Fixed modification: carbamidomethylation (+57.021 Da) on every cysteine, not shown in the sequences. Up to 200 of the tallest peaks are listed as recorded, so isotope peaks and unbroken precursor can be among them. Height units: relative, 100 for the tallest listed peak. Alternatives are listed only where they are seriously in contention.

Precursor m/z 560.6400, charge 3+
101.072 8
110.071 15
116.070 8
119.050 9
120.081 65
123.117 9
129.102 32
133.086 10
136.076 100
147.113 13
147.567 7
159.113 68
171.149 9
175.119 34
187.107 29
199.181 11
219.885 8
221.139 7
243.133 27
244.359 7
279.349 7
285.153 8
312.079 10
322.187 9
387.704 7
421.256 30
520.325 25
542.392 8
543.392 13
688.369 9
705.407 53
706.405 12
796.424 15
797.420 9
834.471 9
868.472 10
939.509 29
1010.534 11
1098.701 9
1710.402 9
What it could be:
* SVLEQIAAYGQVVFR [confident, 99%]
Elemental formula: C77H122N20O22
Monoisotopic mass: 1678.9043 Da
Precursor error: -3.6 ppm
Intensity explained: 69%
Bonds covered: 9 of 14
Taxon: Homo sapiens
Measured neutral mass: 1678.898 Da
Order not fixed by the main ion series: S1-V2, L3-I6, G10-Q11
Peak labels: 101.072 Imm-Q, 120.081 Imm-F, 136.076 Imm-Y, 159.113 a2, 175.119 y1, 187.107 b2, 243.133 internal LE, 285.153 internal GQV, 322.187 y2, 421.256 y3, 520.325 y4, 688.369 y6-NH3, 705.407 y6, 706.405 y6 iso1, 868.472 y7, 939.509 y8, 1010.534 y9

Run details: Sample from Homo sapiens. Experimental condition: material: fibroblast cells; treatment: interleukin 1-beta; extract: nuclear protein fraction; method: data-dependent LC-MS/MS, Q Exactive, label-free. Protein cleavage by trypsin. Method used for fragmentation: HCD.